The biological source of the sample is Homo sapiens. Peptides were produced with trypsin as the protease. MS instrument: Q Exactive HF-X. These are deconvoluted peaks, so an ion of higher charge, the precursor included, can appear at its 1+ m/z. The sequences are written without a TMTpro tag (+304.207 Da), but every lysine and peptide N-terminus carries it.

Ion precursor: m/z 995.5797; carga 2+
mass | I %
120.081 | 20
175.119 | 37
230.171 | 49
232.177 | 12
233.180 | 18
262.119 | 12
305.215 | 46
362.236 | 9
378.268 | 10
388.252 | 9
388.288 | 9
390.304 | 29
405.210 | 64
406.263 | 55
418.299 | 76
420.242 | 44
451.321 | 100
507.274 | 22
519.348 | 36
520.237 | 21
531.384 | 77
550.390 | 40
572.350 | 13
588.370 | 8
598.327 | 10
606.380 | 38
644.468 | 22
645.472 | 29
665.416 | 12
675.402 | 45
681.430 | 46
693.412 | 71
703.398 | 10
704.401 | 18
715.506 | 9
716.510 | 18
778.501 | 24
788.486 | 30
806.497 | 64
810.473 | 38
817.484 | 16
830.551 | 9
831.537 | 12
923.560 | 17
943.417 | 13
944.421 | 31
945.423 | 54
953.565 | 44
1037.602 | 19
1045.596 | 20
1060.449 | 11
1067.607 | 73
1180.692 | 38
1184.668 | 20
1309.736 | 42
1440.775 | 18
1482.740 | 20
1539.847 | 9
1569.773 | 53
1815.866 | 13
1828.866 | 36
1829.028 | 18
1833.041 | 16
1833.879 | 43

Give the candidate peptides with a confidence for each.
TLSSIFNIEMVK
Probability: 99%
Alternative assignments: none close

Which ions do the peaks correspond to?
451.321 -> y1, 550.390 -> y2, 681.430 -> y3, 810.473 -> y4, 923.560 -> y5, 1037.602 -> y6, 1184.668 -> y7, 406.263 -> b1, 519.348 -> b2, 606.380 -> b3, 693.412 -> b4, 806.497 -> b5, 953.565 -> b6, 1067.607 -> b7, 1180.692 -> b8, 1309.736 -> b9, 1440.775 -> b10, 1539.847 -> b11, 588.370 -> b3-H2O, 675.402 -> b4-H2O, 788.486 -> b5-H2O, 378.268 -> a1, 665.416 -> a4, 778.501 -> a5, 262.119 -> internal FN, 120.081 -> immonium F, 305.215 -> tag ion